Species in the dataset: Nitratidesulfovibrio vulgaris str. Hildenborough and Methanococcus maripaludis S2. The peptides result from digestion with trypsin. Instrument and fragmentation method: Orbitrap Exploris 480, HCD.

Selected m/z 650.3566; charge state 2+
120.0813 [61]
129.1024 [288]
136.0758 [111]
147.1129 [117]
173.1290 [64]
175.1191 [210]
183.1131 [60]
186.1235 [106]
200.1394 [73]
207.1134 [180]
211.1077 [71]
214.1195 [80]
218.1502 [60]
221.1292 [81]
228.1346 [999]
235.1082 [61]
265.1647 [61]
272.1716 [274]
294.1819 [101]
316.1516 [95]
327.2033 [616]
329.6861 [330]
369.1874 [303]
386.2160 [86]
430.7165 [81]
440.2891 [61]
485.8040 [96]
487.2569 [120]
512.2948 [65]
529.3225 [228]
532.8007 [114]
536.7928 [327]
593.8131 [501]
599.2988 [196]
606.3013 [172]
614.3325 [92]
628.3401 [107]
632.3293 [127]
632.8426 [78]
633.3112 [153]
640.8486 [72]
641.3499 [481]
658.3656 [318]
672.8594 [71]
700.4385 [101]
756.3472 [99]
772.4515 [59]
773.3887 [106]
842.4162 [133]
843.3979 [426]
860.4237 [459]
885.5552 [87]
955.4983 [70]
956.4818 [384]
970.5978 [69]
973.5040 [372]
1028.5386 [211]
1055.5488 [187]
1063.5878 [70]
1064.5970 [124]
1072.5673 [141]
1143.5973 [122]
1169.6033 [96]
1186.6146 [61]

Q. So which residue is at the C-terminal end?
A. Arginine, written R.

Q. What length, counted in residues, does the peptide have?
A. Residue count: 11.

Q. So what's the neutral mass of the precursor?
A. The value is 1298.699 Da, the product of (m/z − 1.00728) and 2.

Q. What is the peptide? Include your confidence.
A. INVLSDETRPR
Reliability: firm, 99%

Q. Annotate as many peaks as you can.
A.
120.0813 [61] [?]
129.1024 [288] [?]
136.0758 [111] [?]
147.1129 [117] [?]
173.1290 [64] [?]
175.1191 [210] [y1+]
183.1131 [60] [?]
186.1235 [106] [internal-NV-CO]
200.1394 [73] [a2+]
207.1134 [180] [?]
211.1077 [71] [b2-NH3+]
214.1195 [80] [internal-NV]
218.1502 [60] [?]
221.1292 [81] [?]
228.1346 [999] [b2+]
235.1082 [61] [?]
265.1647 [61] [?]
272.1716 [274] [y2+]
294.1819 [101] [?]
316.1516 [95] [internal-LSD]
327.2033 [616] [b3+]
329.6861 [330] [y5++]
369.1874 [303] [?]
386.2160 [86] [?]
430.7165 [81] [y7++]
440.2891 [61] [b4+]
485.8040 [96] [?]
487.2569 [120] [y8++]
512.2948 [65] [y4-NH3+]
529.3225 [228] [y4+]
532.8007 [114] [?]
536.7928 [327] [y9++]
593.8131 [501] [y10++]
599.2988 [196] [?]
606.3013 [172] [?]
614.3325 [92] [?]
628.3401 [107] [?]
632.3293 [127] [?]
632.8426 [78] [?]
633.3112 [153] [?]
640.8486 [72] [?]
641.3499 [481] [prec-H2O++]
658.3656 [318] [y5+]
672.8594 [71] [?]
700.4385 [101] [?]
756.3472 [99] [?]
772.4515 [59] [?]
773.3887 [106] [y6+]
842.4162 [133] [y7-H2O+]
843.3979 [426] [y7-NH3+]
860.4237 [459] [y7+]
885.5552 [87] [?]
955.4983 [70] [y8-H2O+]
956.4818 [384] [y8-NH3+]
970.5978 [69] [?]
973.5040 [372] [y8+]
1028.5386 [211] [b9+]
1055.5488 [187] [y9-NH3+]
1063.5878 [70] [?]
1064.5970 [124] [?]
1072.5673 [141] [y9+]
1143.5973 [122] [?]
1169.6033 [96] [y10-NH3+]
1186.6146 [61] [y10+]

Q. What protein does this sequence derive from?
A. Putative methylthioribose-1-phosphate isomerase (aIF-2B I, Q6LWT8, Methanococcus maripaludis), residues 170 to 180.

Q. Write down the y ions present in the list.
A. y1, y2, y4, y5, y6, y7, y8, y9 and y10.

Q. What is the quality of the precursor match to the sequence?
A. By calculation the m/z is 650.3544, which means an error of +3.4 ppm.

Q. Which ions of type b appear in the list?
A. b2, b3, b4 and b9.